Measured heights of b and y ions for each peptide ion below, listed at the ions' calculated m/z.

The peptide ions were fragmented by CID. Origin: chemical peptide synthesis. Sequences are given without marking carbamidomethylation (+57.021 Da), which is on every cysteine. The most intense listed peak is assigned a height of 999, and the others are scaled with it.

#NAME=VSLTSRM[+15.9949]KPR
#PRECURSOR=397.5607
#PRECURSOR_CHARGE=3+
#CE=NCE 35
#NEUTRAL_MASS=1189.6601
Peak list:
peak 175.119 I=21 (y1+)
peak 187.108 I=145 (b2+)
peak 272.172 I=27 (y2+)
peak 274.155 I=12 (y4++)
peak 300.192 I=14 (b3+)
peak 352.205 I=31 (y5++)
peak 395.721 I=1 (y6++)
peak 396.208 I=1 (b7++)
peak 400.267 I=1 (y3+)
peak 401.239 I=5 (b4+)
peak 446.245 I=430 (y7++)
peak 460.255 I=21 (b8++)
peak 488.271 I=39 (b5+)
peak 502.787 I=999 (y8++)
peak 508.781 I=10 (b9++)
peak 546.303 I=892 (y9++)
peak 547.302 I=841 (y4+)
peak 644.373 I=2 (b6+)
peak 703.403 I=2 (y5+)
peak 791.408 I=1 (b7+)
peak 891.483 I=1 (y7+)

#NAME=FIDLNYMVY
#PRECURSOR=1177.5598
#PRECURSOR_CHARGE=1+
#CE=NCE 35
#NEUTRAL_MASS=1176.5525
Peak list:
peak 376.187 I=28 (b3+)
peak 489.271 I=16 (b4+)
peak 575.253 I=13 (y4+)
peak 603.314 I=33 (b5+)
peak 689.296 I=8 (y5+)
peak 766.377 I=190 (b6+)
peak 802.380 I=23 (y6+)
peak 897.417 I=186 (b7+)
peak 917.407 I=86 (y7+)
peak 996.486 I=999 (b8+)

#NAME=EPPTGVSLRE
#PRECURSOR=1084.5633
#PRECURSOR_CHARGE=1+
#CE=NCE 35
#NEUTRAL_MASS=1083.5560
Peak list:
peak 304.162 I=1 (y2+)
peak 324.155 I=1 (b3+)
peak 417.246 I=2 (y3+)
peak 425.203 I=1 (b4+)
peak 482.225 I=1 (b5+)
peak 504.278 I=1 (y4+)
peak 581.293 I=2 (b6+)
peak 603.346 I=2 (y5+)
peak 660.367 I=4 (y6+)
peak 668.325 I=1 (b7+)
peak 761.415 I=8 (y7+)
peak 781.409 I=3 (b8+)
peak 858.468 I=36 (y8+)
peak 937.510 I=63 (b9+)
peak 955.521 I=999 (y9+)

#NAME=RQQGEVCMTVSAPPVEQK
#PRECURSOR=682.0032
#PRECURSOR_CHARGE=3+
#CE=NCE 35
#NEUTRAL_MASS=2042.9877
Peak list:
peak 207.116 I=3 (b3++)
peak 252.145 I=2 (y4++)
peak 275.171 I=21 (y2+)
peak 285.167 I=7 (b2+)
peak 300.148 I=7 (b5++)
peak 349.198 I=54 (y6++)
peak 384.716 I=16 (y7++)
peak 404.214 I=44 (y3+)
peak 413.226 I=7 (b3+)
peak 428.232 I=5 (y8++)
peak 429.698 I=15 (b7++)
peak 470.247 I=25 (b4+)
peak 477.766 I=14 (y9++)
peak 495.218 I=17 (b8++)
peak 503.282 I=22 (y4+)
peak 528.290 I=21 (y10++)
peak 545.742 I=121 (b9++)
peak 593.810 I=17 (y11++)
peak 595.276 I=420 (b10++)
peak 599.290 I=32 (b5+)
peak 600.335 I=65 (y5+)
peak 638.792 I=164 (b11++)
peak 673.826 I=282 (y12++)
peak 674.311 I=188 (b12++)
peak 697.388 I=999 (y6+)
peak 698.358 I=337 (b6+)
peak 722.837 I=19 (b13++)
peak 723.360 I=13 (y13++)
peak 768.425 I=160 (y7+)
peak 771.364 I=20 (b14++)
peak 816.392 I=6 (y15++)
peak 820.898 I=75 (b15++)
peak 855.457 I=484 (y8+)
peak 858.389 I=12 (b7+)
peak 880.421 I=43 (y16++)
peak 885.419 I=114 (b16++)
peak 944.451 I=4 (y17++)
peak 949.448 I=80 (b17++)
peak 954.525 I=44 (y9+)
peak 989.429 I=25 (b8+)
peak 1055.573 I=17 (y10+)
peak 1090.477 I=17 (b9+)
peak 1186.614 I=4 (y11+)
peak 1189.545 I=17 (b10+)
peak 1276.577 I=5 (b11+)
peak 1346.644 I=2 (y12+)
peak 1347.614 I=17 (b12+)

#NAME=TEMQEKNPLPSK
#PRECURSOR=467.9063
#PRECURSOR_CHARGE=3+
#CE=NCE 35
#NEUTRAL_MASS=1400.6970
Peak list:
peak 147.113 I=14 (y1+)
peak 166.102 I=2 (y3++)
peak 231.098 I=230 (b2+)
peak 234.145 I=25 (y2+)
peak 271.171 I=143 (y5++)
peak 328.192 I=56 (y6++)
peak 331.198 I=412 (y3+)
peak 362.138 I=19 (b3+)
peak 374.171 I=47 (b6++)
peak 392.240 I=35 (y7++)
peak 431.192 I=103 (b7++)
peak 444.282 I=52 (y4+)
peak 456.761 I=191 (y8++)
peak 479.719 I=64 (b8++)
peak 490.197 I=19 (b4+)
peak 520.790 I=89 (y9++)
peak 536.261 I=118 (b9++)
peak 541.334 I=334 (y5+)
peak 586.311 I=999 (y10++)
peak 619.239 I=64 (b5+)
peak 628.303 I=67 (b11++)
peak 650.832 I=141 (y11++)
peak 655.377 I=79 (y6+)
peak 747.334 I=109 (b6+)
peak 783.472 I=4 (y7+)
peak 861.377 I=81 (b7+)
peak 912.515 I=9 (y8+)
peak 958.430 I=4 (b8+)
peak 1040.573 I=1 (y9+)
peak 1071.514 I=2 (b9+)

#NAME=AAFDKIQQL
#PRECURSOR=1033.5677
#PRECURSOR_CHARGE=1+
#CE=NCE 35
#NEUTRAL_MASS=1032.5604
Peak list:
peak 290.150 I=2 (b3+)
peak 388.219 I=11 (y3+)
peak 405.177 I=106 (b4+)
peak 501.303 I=10 (y4+)
peak 533.272 I=264 (b5+)
peak 629.398 I=170 (y5+)
peak 646.356 I=999 (b6+)
peak 744.425 I=130 (y6+)
peak 774.414 I=540 (b7+)
peak 891.493 I=152 (y7+)
peak 902.473 I=817 (b8+)
peak 962.531 I=9 (y8+)

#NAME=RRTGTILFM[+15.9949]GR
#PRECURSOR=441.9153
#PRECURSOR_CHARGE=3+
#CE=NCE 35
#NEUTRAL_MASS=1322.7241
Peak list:
peak 157.108 I=61 (b2++)
peak 175.119 I=235 (y1+)
peak 190.092 I=11 (y3++)
peak 207.632 I=47 (b3++)
peak 232.140 I=113 (y2+)
peak 236.143 I=62 (b4++)
peak 263.626 I=73 (y4++)
peak 286.667 I=175 (b5++)
peak 313.210 I=42 (b2+)
peak 320.168 I=69 (y5++)
peak 343.209 I=167 (b6++)
peak 376.710 I=37 (y6++)
peak 379.176 I=138 (y3+)
peak 399.751 I=378 (b7++)
peak 427.234 I=999 (y7++)
peak 455.744 I=49 (y8++)
peak 471.279 I=11 (b4+)
peak 473.285 I=349 (b8++)
peak 506.268 I=22 (y9++)
peak 526.244 I=541 (y4+)
peak 546.803 I=343 (b9++)
peak 572.326 I=13 (b5+)
peak 575.313 I=511 (b10++)
peak 584.319 I=295 (y10++)
peak 639.328 I=281 (y5+)
peak 685.410 I=23 (b6+)
peak 752.412 I=57 (y6+)
peak 798.494 I=15 (b7+)
peak 853.460 I=8 (y7+)
peak 910.482 I=30 (y8+)
peak 945.563 I=2 (b8+)
peak 1011.529 I=14 (y9+)
peak 1092.598 I=1 (b9+)

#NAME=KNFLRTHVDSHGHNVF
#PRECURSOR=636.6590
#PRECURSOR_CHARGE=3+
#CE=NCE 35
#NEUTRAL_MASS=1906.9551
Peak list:
peak 243.145 I=7 (b2+)
peak 252.152 I=7 (b4++)
peak 265.155 I=23 (y2+)
peak 287.143 I=2 (y5++)
peak 330.203 I=2 (b5++)
peak 355.672 I=4 (y6++)
peak 379.198 I=11 (y3+)
peak 390.214 I=10 (b3+)
peak 399.188 I=19 (y7++)
peak 449.256 I=64 (b7++)
peak 456.702 I=121 (y8++)
peak 498.791 I=87 (b8++)
peak 503.298 I=10 (b4+)
peak 506.236 I=59 (y9++)
peak 516.257 I=51 (y4+)
peak 556.304 I=247 (b9++)
peak 599.820 I=37 (b10++)
peak 625.289 I=287 (y11++)
peak 659.399 I=48 (b5+)
peak 668.349 I=150 (b11++)
peak 696.860 I=133 (b12++)
peak 703.340 I=17 (y12++)
peak 710.337 I=28 (y6+)
peak 759.882 I=65 (y13++)
peak 760.446 I=41 (b6+)
peak 765.390 I=190 (b13++)
peak 797.369 I=119 (y7+)
peak 822.411 I=283 (b14++)
peak 833.416 I=102 (y14++)
peak 871.945 I=170 (b15++)
peak 890.437 I=999 (y15++)
peak 897.505 I=29 (b7+)
peak 912.396 I=64 (y8+)
peak 996.574 I=9 (b8+)
peak 1011.464 I=24 (y9+)
peak 1111.601 I=26 (b9+)
peak 1148.523 I=3 (y10+)
peak 1198.633 I=1 (b10+)
peak 1249.571 I=2 (y11+)
peak 1335.692 I=1 (b11+)
peak 1392.713 I=1 (b12+)
peak 1405.672 I=1 (y12+)